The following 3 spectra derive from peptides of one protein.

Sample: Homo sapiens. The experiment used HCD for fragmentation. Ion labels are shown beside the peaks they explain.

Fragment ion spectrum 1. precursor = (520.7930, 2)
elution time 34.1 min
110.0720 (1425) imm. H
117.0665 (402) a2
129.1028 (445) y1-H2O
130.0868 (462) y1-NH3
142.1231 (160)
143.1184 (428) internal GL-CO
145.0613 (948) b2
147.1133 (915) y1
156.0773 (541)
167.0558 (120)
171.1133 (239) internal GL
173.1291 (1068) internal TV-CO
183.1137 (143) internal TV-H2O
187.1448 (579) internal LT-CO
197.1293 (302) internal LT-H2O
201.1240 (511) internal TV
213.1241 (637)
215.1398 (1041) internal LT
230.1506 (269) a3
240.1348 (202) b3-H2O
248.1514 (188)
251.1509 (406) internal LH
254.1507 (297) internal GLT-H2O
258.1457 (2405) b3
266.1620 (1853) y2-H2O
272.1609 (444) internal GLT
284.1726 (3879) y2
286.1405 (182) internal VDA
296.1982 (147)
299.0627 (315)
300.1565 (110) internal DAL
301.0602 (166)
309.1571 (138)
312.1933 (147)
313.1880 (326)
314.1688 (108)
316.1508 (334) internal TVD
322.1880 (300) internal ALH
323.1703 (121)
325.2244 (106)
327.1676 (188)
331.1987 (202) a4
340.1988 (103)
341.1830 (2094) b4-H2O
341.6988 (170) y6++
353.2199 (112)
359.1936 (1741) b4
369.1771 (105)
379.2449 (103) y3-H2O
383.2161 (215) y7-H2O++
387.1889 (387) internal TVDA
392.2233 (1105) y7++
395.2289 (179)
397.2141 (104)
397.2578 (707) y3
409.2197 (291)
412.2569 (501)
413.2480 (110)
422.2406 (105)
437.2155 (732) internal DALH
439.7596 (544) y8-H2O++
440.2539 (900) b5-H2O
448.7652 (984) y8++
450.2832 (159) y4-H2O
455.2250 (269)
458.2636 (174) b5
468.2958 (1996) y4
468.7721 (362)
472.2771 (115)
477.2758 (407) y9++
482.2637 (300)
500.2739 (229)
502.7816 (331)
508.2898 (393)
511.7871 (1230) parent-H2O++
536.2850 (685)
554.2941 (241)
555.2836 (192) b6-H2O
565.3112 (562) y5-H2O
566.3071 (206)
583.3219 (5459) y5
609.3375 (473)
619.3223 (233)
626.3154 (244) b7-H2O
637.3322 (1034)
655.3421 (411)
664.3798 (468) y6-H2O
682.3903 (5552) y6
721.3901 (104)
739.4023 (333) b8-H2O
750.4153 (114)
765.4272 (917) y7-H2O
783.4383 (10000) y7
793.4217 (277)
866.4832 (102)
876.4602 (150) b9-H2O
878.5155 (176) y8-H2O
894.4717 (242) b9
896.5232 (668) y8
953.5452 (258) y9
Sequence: SGLTVDALHK
How sure: confident

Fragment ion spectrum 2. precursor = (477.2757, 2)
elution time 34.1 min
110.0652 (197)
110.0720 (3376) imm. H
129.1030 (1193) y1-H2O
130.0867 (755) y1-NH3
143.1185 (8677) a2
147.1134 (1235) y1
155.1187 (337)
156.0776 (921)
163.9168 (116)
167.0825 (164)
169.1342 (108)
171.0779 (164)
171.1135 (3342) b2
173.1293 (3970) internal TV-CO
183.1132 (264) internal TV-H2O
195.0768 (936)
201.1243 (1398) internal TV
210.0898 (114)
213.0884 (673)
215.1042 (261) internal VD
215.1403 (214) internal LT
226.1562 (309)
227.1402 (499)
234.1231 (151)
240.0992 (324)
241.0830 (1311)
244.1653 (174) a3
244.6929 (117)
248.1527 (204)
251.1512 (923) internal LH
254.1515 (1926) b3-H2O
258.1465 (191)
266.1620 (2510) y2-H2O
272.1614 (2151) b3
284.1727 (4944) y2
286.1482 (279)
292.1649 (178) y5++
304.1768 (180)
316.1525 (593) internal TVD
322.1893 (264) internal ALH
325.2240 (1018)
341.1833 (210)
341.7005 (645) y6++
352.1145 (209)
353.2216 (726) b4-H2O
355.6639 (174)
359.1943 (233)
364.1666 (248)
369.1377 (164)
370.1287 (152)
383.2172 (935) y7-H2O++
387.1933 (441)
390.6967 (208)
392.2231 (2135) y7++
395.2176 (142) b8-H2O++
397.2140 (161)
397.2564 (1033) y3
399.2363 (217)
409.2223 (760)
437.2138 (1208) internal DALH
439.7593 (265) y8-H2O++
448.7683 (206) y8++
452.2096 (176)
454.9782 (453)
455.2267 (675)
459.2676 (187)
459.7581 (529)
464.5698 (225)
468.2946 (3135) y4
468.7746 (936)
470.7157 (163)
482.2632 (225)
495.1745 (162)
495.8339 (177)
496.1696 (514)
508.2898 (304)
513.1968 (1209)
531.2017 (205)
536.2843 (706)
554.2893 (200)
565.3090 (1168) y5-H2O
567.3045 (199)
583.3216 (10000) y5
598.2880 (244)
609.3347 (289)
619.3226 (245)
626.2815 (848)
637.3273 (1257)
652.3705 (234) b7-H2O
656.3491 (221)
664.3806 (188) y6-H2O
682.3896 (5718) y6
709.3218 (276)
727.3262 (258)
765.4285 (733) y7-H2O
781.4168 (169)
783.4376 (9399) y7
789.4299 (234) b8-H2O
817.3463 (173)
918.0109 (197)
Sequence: GLTVDALHK
How sure: confident

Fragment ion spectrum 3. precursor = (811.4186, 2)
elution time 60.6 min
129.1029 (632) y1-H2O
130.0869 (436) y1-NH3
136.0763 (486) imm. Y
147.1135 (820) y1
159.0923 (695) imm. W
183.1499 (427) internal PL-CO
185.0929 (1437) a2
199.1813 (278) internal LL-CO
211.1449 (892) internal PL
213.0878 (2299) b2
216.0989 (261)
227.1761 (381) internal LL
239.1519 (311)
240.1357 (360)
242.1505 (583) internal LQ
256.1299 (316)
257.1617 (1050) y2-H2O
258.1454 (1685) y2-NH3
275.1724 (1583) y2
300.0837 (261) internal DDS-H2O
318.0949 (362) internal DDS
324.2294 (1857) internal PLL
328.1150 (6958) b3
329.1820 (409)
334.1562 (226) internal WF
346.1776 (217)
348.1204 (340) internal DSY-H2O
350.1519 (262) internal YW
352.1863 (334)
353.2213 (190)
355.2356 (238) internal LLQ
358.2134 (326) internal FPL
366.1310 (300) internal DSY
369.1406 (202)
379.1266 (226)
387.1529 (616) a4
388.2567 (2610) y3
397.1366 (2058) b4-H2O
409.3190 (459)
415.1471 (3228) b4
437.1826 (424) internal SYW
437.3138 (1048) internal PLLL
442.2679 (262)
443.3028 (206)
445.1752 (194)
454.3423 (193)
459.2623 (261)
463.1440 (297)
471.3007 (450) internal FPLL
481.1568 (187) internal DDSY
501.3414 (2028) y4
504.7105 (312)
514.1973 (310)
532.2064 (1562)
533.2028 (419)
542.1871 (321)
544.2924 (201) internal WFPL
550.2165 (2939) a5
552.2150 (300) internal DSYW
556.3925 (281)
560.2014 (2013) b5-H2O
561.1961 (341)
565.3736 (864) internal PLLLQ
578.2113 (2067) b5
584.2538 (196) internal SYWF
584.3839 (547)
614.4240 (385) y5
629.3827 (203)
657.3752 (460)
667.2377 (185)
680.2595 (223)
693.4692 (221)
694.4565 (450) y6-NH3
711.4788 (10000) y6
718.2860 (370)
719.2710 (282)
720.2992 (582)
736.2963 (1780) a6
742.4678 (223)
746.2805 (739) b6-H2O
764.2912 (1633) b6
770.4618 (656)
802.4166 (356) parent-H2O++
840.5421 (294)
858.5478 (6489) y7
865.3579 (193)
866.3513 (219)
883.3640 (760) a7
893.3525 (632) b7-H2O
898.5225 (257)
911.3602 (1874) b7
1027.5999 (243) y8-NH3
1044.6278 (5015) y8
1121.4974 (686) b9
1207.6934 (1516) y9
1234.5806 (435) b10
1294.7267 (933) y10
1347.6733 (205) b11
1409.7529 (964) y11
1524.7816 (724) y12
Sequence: PDDSYWFPLLLQK
How sure: confident

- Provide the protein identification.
  Oxidized purine nucleoside triphosphate hydrolase (NUDT1, P36639).

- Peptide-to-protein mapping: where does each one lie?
  SGLTVDALHK (57-66), GLTVDALHK (58-66), PDDSYWFPLLLQK (118-130).

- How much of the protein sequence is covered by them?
  Sequence coverage is 15% (23 of 156 residues).